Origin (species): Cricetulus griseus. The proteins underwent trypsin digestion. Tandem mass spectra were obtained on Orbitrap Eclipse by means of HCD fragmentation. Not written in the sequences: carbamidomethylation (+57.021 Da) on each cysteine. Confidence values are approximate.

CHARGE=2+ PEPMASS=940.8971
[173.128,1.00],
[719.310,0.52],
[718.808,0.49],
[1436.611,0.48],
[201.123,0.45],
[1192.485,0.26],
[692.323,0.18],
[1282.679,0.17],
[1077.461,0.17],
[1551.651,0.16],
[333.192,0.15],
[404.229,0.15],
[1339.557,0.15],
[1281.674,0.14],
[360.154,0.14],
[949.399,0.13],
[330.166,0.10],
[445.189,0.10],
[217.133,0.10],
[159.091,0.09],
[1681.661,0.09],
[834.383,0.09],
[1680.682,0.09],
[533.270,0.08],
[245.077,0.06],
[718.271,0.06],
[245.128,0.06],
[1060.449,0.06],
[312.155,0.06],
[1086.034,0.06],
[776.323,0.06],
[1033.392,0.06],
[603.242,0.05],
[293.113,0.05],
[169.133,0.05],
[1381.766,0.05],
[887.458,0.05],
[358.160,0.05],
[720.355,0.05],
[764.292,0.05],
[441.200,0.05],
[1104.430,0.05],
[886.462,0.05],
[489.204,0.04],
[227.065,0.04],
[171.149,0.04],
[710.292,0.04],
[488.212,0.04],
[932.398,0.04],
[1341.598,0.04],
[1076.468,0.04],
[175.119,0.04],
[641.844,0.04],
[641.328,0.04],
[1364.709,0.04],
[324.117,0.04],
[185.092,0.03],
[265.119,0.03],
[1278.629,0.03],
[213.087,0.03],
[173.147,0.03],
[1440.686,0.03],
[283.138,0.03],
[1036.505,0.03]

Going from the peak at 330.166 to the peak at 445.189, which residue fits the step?
Measured gap 115.023 versus residue mass 115.027: a match to aspartate (D).

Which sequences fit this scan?
1) SIEDPFDQDDWEAWK, very strong, 99%

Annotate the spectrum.
333.192 [y2 +WK] | 404.229 [y3 +A] | 533.270 [y4 +E] | 834.383 [y6 +DW] | 949.399 [y7 +D] | 1077.461 [y8 +Q] | 1192.485 [y9 +D] | 1339.557 [y10 +F] | 1436.611 [y11 +P] | 718.808 [y11^2] | 1551.651 [y12 +D] | 776.323 [y12^2] | 1680.682 [y13 +E] | 201.123 [b2 +SI] | 330.166 [b3 +E] | 445.189 [b4 +D] | 932.398 [b8] | 710.292 [y11-NH3^2] | 312.155 [b3-H2O] | 173.128 [a2] | 185.092 [int. DP-CO] | 213.087 [int. DP] | 217.133 [int. PF-CO] | 227.065 [int. ED-H2O] | 245.077 [int. ED] | 245.128 [int. PF] | 358.160 [int. IED] | 360.154 [int. DPF] | 488.212 [int. PFDQ] | 603.242 [int. PFDQD] | 718.271 [int. PFDQDD] | 159.091 [imm(W)] | 719.310 [y11^2 13C]

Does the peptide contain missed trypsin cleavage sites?
Missed sites: 0.